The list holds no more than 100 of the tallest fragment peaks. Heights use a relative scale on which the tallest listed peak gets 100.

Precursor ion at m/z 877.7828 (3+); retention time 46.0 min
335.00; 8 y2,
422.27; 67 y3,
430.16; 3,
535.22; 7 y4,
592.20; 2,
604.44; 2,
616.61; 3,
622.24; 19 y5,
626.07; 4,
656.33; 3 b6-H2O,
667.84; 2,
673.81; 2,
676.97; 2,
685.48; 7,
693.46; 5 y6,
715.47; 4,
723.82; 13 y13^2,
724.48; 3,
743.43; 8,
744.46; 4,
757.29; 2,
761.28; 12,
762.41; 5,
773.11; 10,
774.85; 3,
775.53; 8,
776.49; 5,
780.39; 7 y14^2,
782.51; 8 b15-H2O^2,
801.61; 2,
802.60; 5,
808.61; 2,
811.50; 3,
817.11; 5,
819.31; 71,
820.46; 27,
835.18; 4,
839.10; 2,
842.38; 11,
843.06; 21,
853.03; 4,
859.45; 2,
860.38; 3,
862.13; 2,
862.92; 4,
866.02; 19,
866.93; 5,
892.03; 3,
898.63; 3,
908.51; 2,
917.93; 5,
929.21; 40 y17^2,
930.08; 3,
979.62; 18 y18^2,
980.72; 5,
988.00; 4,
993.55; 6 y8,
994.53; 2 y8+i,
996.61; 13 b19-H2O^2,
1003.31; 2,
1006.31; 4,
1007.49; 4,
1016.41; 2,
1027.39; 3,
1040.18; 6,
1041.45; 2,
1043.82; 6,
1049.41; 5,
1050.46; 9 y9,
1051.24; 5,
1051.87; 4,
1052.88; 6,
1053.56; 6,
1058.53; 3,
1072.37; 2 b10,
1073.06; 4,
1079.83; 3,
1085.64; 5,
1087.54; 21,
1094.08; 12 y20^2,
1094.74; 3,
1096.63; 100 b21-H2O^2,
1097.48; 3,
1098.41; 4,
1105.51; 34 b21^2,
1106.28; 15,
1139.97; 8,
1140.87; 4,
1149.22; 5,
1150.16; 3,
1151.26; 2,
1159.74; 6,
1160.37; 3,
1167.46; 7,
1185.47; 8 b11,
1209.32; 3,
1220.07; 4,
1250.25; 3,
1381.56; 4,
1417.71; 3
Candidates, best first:
- DVVMTQTPLSLPVSLGD(cam)QASISC(cam)R | 70%

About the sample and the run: The sample was digested using trypsin. Tandem mass spectra were obtained on LTQ Orbitrap. MS2 resolution: low (0.5 m/z tolerance).